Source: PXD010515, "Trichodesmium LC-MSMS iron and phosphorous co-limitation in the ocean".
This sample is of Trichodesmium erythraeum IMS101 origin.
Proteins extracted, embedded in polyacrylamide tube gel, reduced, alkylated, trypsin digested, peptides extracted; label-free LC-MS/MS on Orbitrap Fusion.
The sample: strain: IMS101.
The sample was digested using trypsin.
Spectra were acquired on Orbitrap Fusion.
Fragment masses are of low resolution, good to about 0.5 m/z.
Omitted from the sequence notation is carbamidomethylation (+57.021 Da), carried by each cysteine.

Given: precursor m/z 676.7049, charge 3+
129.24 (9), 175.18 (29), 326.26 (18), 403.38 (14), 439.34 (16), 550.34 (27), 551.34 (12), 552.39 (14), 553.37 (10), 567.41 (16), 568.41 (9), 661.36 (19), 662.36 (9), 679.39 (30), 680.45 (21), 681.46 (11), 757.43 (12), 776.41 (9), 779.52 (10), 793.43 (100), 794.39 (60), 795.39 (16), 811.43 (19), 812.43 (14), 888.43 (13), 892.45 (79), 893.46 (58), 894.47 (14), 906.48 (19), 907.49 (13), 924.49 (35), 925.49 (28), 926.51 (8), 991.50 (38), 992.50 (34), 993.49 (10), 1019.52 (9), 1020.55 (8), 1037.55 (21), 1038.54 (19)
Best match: EEVKPLDLLVVDQFIDR
Conf.: 0.99
Chemical formula: C92H150N22O29; Error: -0.5 ppm; Bond coverage: 8 of 16; Organism: Trichodesmium erythraeum; Order not fixed by the main ion series: E1-D7, D12-Q13, I15-D16
Peak labels: y1 (175.18) | y3 (403.38) | y4 (550.34) | y4 13C (551.34) | y5-17 (661.36) | y5-17 13C (662.36) | b6-17 (679.39) | y6-17 (776.41) | y6 (793.43) | y6 13C (794.39) | b7 (811.43) | y7 (892.45) | y7 13C (893.46) | b8-18 (906.48) | b8-18 13C (907.49) | b8 (924.49) | y8 (991.50) | b9 (1037.55)